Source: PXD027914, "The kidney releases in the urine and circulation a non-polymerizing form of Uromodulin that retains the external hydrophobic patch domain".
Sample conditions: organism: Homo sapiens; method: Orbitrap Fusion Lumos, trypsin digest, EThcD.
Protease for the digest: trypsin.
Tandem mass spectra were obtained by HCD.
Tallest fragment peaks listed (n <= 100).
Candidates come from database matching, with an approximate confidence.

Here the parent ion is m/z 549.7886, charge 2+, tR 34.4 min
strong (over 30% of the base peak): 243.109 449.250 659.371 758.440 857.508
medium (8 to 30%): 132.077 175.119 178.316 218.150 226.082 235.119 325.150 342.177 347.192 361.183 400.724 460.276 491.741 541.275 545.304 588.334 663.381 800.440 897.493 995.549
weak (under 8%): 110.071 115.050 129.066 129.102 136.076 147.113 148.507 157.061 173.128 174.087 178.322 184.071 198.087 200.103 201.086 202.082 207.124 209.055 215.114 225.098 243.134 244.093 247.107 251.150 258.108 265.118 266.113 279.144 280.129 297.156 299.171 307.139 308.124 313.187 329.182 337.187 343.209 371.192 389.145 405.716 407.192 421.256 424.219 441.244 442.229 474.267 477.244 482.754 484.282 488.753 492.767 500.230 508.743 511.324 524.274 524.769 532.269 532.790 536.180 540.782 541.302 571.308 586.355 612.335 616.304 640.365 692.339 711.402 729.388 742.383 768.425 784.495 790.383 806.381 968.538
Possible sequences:
  NSPHLEVFR 99%
Intensity explained: 19%
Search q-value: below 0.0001
Precursor neutral mass: 1097.563 Da
Annotation:
175.119 y1
421.256 y3
663.381 y5
800.440 y6
400.724 y6 2+
897.493 y7
449.250 y7 2+
492.767 y8 2+
202.082 b2
184.071 b2-H2O
174.087 a2
540.782 prec-H2O 2+
541.275 prec-NH3 2+
110.071 imm. H
Likely co-fragmented peptide: NQVVAQLEAK [z=2] - y1 147.113, y2 218.150, b2 243.109, b3 342.177, y3 347.192, b4 441.244, y4 460.276, y5 588.334, y6 659.371, y7 758.440, y8 857.508